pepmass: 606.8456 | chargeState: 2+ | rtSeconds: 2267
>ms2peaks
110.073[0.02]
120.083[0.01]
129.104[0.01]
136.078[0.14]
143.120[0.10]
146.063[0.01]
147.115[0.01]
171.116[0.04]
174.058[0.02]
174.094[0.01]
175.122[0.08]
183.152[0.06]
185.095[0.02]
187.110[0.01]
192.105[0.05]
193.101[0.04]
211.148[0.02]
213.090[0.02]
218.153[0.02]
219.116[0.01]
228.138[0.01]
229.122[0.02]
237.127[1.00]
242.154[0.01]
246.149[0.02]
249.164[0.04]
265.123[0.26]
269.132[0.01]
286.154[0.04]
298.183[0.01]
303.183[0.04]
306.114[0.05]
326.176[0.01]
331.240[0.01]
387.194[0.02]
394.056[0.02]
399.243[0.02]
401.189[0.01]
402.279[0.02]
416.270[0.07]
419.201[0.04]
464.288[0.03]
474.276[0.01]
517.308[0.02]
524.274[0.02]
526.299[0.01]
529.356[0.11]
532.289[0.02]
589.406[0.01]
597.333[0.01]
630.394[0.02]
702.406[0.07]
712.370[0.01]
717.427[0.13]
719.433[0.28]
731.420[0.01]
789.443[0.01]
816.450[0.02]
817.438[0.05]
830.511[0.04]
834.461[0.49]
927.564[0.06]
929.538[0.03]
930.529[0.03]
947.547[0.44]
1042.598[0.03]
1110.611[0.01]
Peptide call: GIDPISLDALAK - 90%
Modifications: none | Calculated mass: 1211.6762 Da | Share of listed intensity explained: 12% | Bond coverage: 10 of 11 | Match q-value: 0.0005 | Source protein: Chaperonin containing TCP1 subunit 6 (CCT6, Q9VXQ5) | Order taken from the database: G1-I2
Peak labels:
m/z 129.104: y1-H2O
m/z 143.120: a2
m/z 147.115: y1
m/z 171.116: b2
m/z 218.153: y2
m/z 331.240: y3
m/z 402.279: y4
m/z 464.288: y9++
m/z 517.308: y5
m/z 630.394: y6
m/z 717.427: y7
m/z 830.511: y8
m/z 927.564: y9
m/z 1042.598: y10

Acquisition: organism=Drosophila melanogaster. The study asks how the ER protein Gore-tex/Osiris23 (Gox) drives nanopore formation in Drosophila olfactory hair cuticle through ER-phagy and endocytosis. Affinity purification mass spectrometry of tagged Gox expressed in S2 cells was used to find interacting proteins, and a PTM analysis mapped Gox ubiquitination sites. Conditions of this sample: strain: Schneider 2 (S2) cells; material: cultured cells; medium: Sf-900II serum-free medium. Proteins were proteolysed with trypsin.